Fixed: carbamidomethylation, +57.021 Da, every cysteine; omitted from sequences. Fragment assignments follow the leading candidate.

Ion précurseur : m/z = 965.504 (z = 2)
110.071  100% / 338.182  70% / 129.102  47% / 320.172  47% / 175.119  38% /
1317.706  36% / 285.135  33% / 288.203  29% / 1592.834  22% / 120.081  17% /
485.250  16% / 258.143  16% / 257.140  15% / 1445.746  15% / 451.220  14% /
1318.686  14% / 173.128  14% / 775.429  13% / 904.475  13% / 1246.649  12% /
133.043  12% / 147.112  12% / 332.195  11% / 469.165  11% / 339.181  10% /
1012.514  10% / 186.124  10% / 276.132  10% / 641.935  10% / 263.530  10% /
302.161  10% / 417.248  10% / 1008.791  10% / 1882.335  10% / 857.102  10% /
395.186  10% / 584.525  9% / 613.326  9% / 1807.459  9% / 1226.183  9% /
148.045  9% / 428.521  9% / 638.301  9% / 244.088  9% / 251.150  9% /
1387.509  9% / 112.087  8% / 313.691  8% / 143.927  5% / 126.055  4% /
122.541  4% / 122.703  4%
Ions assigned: 175.119 [y1]; 288.203 [y2]; 417.248 [y3]; 775.429 [y6]; 904.475 [y7]; 1246.649 [y10]; 1317.706 [y11]; 1445.746 [y12]; 1592.834 [y13]; 338.182 [b3]; 485.250 [b4]; 320.172 [b3-H2O]; 173.128 [a2]; 251.150 [internal-LH]; 257.140 [internal-HF-CO]; 258.143 [internal-EK]; 276.132 [internal-FQ]; 285.135 [internal-HF]; 110.071 [imm H]; 112.087 [imm R-NH3]; 120.081 [imm F]
Putative peptide: SLHFQATLQEKTEEIR
Est. probability: 99%
Elemental formula: C84H136N24O28
Calculated monoisotopic mass: 1928.9956 Da
Backbone bonds with an ion: 9 of 15
Residues the ladder does not order: S1-H3, T7-Q9, K11-E13

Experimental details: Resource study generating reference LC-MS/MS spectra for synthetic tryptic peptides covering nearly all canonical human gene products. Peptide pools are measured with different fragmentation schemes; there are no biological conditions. Experimental condition: run type: standard. The fragments were produced by HCD. The sample consists of synthetic peptides.